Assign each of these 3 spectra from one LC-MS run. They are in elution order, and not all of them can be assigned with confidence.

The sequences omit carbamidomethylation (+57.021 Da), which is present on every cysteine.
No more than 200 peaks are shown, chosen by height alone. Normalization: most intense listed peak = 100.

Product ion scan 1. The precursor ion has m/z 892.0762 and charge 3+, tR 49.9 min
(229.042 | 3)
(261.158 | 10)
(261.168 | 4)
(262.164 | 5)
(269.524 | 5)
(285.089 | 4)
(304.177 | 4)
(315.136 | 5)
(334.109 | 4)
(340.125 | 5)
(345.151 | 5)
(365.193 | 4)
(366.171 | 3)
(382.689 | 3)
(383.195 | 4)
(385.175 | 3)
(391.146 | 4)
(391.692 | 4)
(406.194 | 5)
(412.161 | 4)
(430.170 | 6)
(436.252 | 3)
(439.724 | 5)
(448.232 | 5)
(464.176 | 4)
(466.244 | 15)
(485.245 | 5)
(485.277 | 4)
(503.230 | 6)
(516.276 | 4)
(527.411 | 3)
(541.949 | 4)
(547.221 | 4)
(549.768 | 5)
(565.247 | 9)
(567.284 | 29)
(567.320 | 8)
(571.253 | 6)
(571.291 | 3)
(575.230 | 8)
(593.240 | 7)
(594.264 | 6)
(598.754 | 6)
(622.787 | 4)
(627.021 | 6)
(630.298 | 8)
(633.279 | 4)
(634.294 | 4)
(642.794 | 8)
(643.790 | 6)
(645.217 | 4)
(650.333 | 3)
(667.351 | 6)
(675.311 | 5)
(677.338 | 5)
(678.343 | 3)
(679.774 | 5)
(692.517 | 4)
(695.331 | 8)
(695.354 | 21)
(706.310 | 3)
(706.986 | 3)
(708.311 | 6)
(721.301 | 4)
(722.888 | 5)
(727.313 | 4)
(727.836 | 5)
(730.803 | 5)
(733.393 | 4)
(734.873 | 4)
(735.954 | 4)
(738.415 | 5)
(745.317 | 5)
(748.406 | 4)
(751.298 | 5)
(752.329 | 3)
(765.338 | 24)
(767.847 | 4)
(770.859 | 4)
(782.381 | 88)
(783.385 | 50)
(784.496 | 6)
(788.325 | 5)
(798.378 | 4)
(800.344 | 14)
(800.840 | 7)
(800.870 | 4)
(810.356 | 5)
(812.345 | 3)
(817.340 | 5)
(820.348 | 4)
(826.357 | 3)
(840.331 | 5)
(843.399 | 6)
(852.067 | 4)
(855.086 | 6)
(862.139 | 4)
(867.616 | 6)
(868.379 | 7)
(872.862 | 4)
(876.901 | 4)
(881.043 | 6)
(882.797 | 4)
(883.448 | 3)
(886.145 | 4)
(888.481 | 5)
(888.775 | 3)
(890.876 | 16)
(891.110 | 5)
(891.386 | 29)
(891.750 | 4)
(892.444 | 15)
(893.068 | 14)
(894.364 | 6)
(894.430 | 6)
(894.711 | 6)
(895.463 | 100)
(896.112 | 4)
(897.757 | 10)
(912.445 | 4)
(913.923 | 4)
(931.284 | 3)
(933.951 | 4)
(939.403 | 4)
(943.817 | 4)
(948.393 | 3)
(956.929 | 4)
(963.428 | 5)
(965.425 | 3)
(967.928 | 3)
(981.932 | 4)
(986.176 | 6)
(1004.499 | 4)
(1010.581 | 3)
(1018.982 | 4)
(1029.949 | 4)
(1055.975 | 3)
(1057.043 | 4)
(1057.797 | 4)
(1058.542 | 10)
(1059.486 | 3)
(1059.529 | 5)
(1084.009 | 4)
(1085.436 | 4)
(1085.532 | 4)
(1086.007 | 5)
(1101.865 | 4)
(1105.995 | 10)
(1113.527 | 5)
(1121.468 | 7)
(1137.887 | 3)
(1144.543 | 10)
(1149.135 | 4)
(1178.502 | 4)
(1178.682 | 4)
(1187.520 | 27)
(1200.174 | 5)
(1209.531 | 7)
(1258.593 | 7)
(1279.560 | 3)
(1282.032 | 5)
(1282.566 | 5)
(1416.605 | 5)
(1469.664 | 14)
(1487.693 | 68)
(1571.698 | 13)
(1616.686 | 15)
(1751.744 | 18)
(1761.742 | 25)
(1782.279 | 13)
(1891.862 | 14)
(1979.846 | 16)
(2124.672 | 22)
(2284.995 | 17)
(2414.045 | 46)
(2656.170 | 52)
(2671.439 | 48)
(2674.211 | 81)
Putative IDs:
1. LFEDESDHLTPMNSYISQT[+27.9949]YQK [75%]
2. LFEDESDHLTPMNSYIS[+27.9949]QTYQK [5%]
The fragments leave the site open.
Explained peaks (first sequence):
- b(2), 261.158
- int. SDH, 340.125
- y(6)-H2O++, 382.689
- y(6)++, 391.692
- y(7)-NH3++, 439.724
- y(7)++, 448.232
- y(4), 567.284
- int. PMNSY, 593.240
- b(10)++, 594.264
- y(10)++, 630.298
- b(11)++, 642.794
- y(5)-H2O, 677.338
- y(5)-H2O M+1, 678.343
- y(5), 695.331
- b(12)++, 708.311
- b(6), 721.301
- b(13)++, 765.338
- y(6), 782.381
- y(6) M+1, 783.385
- b(14)-NH3++, 800.344
- b(14)-NH3++ M+1, 800.840
- y(7), 895.463
- b(17)-NH3++, 981.932
- b(10), 1187.520
- y(12)-H2O, 1469.664
- y(12), 1487.693
- y(13)-NH3, 1571.698
- b(14), 1616.686
- b(15)-H2O, 1761.742
- b(17), 1979.846
- y(19), 2284.995
- y(20), 2414.045
- prec, 2674.211

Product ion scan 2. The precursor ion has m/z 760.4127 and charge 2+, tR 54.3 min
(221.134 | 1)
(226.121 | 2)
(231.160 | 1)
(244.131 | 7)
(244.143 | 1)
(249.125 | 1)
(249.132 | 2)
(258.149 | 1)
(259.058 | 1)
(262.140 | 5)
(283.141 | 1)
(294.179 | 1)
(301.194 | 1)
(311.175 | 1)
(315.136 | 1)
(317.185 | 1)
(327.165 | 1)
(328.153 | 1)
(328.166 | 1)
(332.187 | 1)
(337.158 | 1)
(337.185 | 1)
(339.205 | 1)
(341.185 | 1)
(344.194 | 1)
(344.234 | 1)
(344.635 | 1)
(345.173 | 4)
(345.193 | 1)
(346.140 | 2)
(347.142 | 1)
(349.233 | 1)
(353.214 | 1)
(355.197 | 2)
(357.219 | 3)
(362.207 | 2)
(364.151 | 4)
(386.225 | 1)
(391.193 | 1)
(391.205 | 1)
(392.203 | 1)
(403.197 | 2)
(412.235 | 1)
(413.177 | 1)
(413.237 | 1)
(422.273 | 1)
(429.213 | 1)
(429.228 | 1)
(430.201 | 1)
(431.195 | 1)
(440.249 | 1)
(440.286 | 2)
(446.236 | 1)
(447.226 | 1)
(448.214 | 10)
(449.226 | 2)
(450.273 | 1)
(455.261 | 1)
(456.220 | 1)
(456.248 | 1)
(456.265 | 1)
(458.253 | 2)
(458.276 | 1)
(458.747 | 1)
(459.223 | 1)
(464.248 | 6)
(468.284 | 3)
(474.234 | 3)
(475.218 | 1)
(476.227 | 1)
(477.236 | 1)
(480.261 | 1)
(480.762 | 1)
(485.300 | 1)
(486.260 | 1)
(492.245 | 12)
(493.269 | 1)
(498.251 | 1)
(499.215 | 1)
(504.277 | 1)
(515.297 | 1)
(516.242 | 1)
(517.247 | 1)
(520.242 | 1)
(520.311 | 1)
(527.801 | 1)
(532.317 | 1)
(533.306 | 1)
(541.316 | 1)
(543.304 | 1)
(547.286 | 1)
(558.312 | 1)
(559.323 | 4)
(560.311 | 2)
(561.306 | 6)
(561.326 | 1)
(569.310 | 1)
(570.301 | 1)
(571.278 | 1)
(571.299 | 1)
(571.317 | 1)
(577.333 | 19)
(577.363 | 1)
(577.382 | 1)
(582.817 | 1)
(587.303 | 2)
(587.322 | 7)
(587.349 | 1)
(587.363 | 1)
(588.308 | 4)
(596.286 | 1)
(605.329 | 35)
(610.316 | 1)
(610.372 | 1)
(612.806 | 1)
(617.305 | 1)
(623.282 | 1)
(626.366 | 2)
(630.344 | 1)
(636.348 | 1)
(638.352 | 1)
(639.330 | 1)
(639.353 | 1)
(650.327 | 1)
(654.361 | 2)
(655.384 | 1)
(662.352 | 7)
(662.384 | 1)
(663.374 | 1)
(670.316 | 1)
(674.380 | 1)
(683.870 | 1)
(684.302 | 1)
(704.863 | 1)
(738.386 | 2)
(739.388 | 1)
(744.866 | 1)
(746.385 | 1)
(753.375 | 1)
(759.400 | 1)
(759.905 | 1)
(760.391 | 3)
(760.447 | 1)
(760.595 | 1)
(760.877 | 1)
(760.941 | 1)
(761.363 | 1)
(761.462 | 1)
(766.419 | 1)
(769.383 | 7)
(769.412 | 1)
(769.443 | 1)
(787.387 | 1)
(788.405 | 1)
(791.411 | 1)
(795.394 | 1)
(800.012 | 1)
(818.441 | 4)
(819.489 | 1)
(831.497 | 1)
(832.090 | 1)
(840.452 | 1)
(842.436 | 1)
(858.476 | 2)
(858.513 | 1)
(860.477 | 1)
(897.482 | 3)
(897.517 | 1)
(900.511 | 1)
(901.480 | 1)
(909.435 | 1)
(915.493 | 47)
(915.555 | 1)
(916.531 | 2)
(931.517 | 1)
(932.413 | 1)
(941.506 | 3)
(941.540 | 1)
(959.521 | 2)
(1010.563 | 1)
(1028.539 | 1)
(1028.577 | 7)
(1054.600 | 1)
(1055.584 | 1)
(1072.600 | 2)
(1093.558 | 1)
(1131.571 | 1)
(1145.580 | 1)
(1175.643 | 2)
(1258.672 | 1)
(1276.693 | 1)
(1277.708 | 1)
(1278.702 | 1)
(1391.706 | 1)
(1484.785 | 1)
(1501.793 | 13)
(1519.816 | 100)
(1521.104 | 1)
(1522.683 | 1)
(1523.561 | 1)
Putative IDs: no confident match

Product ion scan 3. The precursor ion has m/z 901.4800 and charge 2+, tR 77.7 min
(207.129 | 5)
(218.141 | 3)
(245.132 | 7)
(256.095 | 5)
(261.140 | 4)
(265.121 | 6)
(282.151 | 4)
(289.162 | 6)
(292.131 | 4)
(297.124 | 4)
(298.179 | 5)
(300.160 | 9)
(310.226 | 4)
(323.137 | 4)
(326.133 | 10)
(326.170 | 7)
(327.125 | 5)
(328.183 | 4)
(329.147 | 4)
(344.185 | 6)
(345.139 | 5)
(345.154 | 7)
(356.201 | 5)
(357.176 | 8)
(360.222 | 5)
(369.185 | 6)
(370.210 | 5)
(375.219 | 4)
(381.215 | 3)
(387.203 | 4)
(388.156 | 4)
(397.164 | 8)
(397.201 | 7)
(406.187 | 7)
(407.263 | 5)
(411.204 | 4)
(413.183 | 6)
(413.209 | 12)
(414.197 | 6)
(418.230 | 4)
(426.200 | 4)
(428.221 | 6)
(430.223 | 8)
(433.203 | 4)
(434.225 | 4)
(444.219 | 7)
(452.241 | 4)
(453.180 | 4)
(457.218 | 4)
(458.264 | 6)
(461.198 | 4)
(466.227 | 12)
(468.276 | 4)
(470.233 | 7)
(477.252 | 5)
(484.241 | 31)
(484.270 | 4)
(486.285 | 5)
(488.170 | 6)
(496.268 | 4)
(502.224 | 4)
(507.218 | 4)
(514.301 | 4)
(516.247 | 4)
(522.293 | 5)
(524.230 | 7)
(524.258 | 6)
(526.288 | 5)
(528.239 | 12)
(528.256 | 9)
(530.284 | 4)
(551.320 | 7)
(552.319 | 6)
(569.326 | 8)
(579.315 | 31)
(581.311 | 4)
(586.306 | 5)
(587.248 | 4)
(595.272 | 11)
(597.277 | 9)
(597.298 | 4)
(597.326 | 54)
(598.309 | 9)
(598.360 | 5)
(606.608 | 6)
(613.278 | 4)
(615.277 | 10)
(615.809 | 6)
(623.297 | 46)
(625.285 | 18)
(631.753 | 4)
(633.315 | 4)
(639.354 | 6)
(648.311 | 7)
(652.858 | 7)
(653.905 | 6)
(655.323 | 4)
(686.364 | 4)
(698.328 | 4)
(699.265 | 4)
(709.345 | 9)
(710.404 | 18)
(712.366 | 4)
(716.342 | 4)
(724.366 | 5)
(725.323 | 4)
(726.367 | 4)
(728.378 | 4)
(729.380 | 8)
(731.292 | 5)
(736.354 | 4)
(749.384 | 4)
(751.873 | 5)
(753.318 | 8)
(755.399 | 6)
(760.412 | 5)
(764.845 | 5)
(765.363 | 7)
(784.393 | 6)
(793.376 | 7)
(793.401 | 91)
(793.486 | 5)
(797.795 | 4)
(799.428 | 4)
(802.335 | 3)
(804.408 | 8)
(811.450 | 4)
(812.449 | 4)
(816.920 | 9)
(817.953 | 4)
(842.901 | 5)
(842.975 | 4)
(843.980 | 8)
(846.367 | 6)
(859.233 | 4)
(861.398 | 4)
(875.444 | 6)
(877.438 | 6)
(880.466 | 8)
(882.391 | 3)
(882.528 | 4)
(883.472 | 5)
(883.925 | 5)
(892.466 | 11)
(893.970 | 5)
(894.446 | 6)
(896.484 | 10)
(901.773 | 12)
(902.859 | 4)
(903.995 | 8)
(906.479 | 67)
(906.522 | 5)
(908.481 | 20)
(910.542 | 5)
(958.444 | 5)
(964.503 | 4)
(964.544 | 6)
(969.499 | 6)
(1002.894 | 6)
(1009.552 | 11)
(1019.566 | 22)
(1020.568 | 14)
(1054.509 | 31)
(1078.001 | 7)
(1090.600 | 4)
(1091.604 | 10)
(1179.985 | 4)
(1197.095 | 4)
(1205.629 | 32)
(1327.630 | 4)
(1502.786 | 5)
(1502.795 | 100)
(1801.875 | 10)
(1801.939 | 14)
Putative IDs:
1. GLEPTVDALIGID[-18.0106]GFFR [80%]
Explained peaks:
- int. PTV, 298.179
- b(3), 300.160
- int. IGID[-18.0106], 381.215
- b(4), 397.201
- int. PTVDA, 484.241
- a(6), 569.326
- b(6)-H2O, 579.315
- b(6), 597.326
- y(5), 623.297
- y(12)++, 652.858
- b(8)-H2O, 765.363
- y(7), 793.401
- prec-H2O++, 892.466
- b(9), 896.484
- y(8), 906.479
- b(10), 1009.552
- y(9), 1019.566
- y(9) M+1, 1020.568
- y(10), 1090.600
- y(11), 1205.629
- y(14), 1502.795
- prec, 1801.939

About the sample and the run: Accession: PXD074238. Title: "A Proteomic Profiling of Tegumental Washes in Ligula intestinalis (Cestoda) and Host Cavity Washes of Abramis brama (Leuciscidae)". Digestion enzyme: trypsin. Instrument = timsTOF Pro.